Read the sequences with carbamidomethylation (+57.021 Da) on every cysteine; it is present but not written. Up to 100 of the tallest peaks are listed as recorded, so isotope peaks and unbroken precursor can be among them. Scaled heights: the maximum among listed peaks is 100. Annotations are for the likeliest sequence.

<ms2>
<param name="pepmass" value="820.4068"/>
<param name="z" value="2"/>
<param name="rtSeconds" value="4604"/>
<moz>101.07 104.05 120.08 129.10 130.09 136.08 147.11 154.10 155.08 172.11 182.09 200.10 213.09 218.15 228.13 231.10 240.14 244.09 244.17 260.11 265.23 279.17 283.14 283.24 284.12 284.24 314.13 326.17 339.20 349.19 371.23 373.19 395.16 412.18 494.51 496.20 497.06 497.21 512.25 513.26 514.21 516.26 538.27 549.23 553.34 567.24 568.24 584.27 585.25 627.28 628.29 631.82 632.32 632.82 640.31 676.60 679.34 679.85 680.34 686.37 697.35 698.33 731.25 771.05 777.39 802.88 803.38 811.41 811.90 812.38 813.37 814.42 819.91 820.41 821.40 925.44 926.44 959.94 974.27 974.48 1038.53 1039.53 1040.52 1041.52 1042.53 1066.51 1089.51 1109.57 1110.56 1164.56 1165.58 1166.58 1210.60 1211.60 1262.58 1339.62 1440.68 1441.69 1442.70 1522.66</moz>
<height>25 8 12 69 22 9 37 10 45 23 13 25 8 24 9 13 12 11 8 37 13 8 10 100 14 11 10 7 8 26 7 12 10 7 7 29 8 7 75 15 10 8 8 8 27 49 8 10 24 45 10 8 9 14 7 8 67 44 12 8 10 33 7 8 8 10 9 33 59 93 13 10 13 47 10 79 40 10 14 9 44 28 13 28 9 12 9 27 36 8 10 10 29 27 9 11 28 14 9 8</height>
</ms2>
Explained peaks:
| m/z | ion |
|---|---|
| 147.11 | y1 |
| 218.15 | y2 |
| 349.19 | y3 |
| 512.25 | y4 |
| 627.28 | y5 |
| 925.44 | y8 |
| 1038.53 | y9 |
| 1109.57 | y10 |
| 1210.60 | y11 |
| 200.10 | b2 |
| 129.10 | y1-H2O |
| 130.09 | y1-NH3 |
| 182.09 | b2-H2O |
| 283.14 | b3-H2O |
| 284.12 | b3-NH3 |
| 412.18 | b4-H2O |
| 514.21 | b5-NH3 |
| 584.27 | b6-H2O |
| 585.25 | b6-NH3 |
| 697.35 | b7-H2O |
| 101.07 | a1 |
| 172.11 | a2 |
| 820.41 | precursor^2 |
| 213.09 | int. TE-H2O |
| 228.13 | int. LN |
| 231.10 | int. TE |
| 104.05 | M immonium |
| 136.08 | Y immonium |
| 513.26 | y4 M+1 |
| 628.29 | y5 M+1 |
| 926.44 | y8 M+1 |
| 1039.53 | y9 M+1 |
| 1211.60 | y11 M+1 |
Ranking:
- QATETAILNAN(deam)YMAK (95%)
Mods: deamidation on N11 | Formula: C70H114N18O25S | Calculated mass: 1638.7923 Da | Intensity explained: 42% | Backbone bonds with an ion: 10 of 14 | Protein: Glycine dehydrogenase (decarboxylating), mitochondrial (GLDC, P23378) | Protein positions: 828-842 | Taxon: Homo sapiens | Neutral mass: 1638.799 Da | Order taken from the database: Q1-A2, T3-E4, L8-A10

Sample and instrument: Sample organism: Homo sapiens. Sample details: method: Q Exactive, LC-MS/MS. Peptides were produced with trypsin as the protease. Acquired with HCD fragmentation.